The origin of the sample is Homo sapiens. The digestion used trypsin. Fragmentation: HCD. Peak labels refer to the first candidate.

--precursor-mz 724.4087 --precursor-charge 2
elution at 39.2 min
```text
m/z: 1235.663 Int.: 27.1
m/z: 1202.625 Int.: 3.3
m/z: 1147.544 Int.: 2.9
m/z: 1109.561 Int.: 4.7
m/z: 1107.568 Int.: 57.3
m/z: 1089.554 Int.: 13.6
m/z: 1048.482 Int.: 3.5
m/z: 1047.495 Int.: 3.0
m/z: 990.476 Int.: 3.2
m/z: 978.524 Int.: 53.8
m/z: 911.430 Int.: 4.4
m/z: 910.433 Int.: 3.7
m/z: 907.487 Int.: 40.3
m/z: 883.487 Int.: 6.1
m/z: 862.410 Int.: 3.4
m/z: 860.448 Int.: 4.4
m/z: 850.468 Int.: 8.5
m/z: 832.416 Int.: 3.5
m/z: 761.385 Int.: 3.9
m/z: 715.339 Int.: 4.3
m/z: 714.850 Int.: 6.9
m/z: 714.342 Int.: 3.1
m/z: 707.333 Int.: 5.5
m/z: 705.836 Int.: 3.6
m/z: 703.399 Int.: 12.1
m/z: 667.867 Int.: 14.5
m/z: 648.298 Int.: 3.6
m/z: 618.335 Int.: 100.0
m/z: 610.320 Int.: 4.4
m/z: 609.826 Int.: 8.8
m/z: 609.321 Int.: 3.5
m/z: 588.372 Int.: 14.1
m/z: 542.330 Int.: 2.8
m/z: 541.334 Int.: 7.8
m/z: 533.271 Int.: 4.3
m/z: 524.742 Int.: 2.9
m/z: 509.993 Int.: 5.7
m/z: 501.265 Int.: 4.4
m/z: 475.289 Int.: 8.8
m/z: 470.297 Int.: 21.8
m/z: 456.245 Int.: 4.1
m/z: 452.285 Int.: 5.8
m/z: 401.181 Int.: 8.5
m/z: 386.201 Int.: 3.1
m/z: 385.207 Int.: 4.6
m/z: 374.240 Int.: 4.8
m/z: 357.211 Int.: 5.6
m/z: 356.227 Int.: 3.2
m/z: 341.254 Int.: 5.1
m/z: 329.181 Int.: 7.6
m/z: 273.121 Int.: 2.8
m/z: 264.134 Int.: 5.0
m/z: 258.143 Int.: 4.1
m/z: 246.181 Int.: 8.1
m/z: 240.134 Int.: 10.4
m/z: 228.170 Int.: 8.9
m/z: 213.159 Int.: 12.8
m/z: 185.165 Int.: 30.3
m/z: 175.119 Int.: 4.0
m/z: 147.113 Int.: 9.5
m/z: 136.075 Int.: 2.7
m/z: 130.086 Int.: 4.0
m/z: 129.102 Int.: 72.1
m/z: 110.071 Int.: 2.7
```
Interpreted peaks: 129.102: y(1)-H2O+, 130.086: y(1)-NH3+, 147.113: y(1)+, 185.165: a(2)+, 213.159: b(2)+, 228.170: y(2)-H2O+, 240.134: int. KE-H2O, 246.181: y(2)+, 258.143: int. KE, 329.181: int. KEA, 341.254: b(3)+, 356.227: y(3)-H2O+, 357.211: y(3)-NH3+, 374.240: y(3)+, 386.201: int. KEAG, 452.285: b(4)-H2O+, 470.297: b(4)+, 475.289: y(4)+, 541.334: b(5)+, 588.372: y(5)+, 609.826: y(11)-NH3++, 618.335: y(11)++, 667.867: y(12)++, 703.399: y(6)+, 850.468: y(7)+, 860.448: b(8)+, 907.487: y(8)+, 978.524: y(9)+, 1089.554: y(10)-H2O+, 1107.568: y(10)+, 1235.663: y(11)+
Call: IVKEAGFDLTQVK
Probability correct: 99%
Mods: none | Elemental formula: C66H110N16O20 | Mass error: -3.7 ppm | Protein match: Thioredoxin domain-containing protein 3 (NME8, Q8N427) | Position in protein: 472-484